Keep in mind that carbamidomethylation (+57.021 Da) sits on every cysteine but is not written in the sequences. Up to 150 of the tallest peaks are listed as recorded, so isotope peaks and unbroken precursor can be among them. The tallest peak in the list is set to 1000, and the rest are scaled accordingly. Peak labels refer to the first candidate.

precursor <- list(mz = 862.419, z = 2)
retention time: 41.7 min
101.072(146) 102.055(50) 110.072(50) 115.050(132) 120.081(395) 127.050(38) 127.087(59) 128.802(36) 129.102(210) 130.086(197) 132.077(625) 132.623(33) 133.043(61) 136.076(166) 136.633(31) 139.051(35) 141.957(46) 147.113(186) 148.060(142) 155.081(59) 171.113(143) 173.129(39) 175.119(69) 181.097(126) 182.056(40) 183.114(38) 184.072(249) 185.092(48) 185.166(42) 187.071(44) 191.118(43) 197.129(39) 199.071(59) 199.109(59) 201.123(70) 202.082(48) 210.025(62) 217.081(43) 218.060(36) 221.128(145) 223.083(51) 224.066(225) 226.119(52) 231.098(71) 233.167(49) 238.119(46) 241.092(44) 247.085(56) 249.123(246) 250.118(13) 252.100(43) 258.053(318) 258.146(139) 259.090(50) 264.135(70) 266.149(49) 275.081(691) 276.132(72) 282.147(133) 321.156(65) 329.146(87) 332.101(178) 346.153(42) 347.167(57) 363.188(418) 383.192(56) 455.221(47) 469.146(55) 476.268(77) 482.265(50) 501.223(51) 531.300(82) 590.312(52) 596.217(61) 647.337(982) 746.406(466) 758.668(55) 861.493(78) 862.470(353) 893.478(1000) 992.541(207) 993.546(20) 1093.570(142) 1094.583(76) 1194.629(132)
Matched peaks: 102.055 [imm(E)]; 120.081 [imm(F)]; 127.087 [internal-GP-CO]; 129.102 [y1-H2O]; 130.086 [y1-NH3]; 133.043 [imm(C(cam))]; 147.113 [y1]; 155.081 [internal-GP]; 171.113 [internal-PT-CO]; 173.129 [internal-TV-CO]; 181.097 [internal-PT-H2O]; 183.114 [internal-TV-H2O]; 199.071 [internal-SE-H2O]; 199.109 [internal-PT]; 201.123 [internal-TV]; 217.081 [internal-SE]; 218.060 [internal-CG]; 247.085 [a2]; 258.053 [b2-NH3]; 258.146 [y2-H2O]; 275.081 [b2]; 332.101 [b3]; 363.188 [y3]; 476.268 [y4]; 590.312 [y5]; 647.337 [y6]; 746.406 [y7]; 893.478 [y8]; 992.541 [y9]; 993.546 [y9 M+1]; 1093.570 [y10]; 1094.583 [y10 M+1]; 1194.629 [y11]
Putative peptide: NCGPTTTVFVGNISEK
Probability correct: 99%
Modified residues: only the fixed ones; Calculated mass: 1722.8247 Da; Explained intensity: 59%; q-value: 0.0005; Organism: Mus musculus; Precursor neutral mass: 1722.823 Da; Residues the ladder does not order: N1-C2, P4-T5, S14-E15

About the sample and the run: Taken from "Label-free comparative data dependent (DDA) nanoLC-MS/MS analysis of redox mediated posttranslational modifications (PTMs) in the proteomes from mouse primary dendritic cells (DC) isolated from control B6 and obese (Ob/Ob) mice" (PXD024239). The specimen is from Mus musculus. Proteins were cut into peptides with trypsin. Mass spectrometer: Q Exactive HF.